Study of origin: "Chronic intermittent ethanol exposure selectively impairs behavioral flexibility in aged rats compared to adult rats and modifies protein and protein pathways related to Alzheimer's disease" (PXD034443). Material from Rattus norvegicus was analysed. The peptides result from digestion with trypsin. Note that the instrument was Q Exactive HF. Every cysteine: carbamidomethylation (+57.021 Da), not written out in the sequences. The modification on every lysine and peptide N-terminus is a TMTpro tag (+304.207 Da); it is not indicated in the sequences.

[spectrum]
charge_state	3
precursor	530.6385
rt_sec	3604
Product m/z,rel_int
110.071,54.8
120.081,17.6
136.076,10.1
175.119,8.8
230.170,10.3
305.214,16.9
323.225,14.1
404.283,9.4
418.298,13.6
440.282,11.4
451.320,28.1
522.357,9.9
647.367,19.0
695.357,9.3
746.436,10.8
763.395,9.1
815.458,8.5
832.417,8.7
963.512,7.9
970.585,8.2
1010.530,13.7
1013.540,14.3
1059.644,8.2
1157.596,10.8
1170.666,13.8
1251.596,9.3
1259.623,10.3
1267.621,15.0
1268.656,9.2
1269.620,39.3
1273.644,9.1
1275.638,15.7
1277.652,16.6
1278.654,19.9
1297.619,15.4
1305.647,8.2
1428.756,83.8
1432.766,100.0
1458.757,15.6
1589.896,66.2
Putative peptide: DAELIAEAK and a sodium ion in place of a proton (+21.982 Da), position not fixed by the fragments
ID confidence: 40%
Close rivals: LNDYSIEK (prob. 15%); other (prob. 45%)
The evidence is split between these peptides.
Observed mass: 1588.894 Da
Fragment matches, assuming the first: p at 1589.896, y1 at 451.320, cleaved tag at 305.214, y8 at 1170.666, y2 at 522.357, y6 at 970.585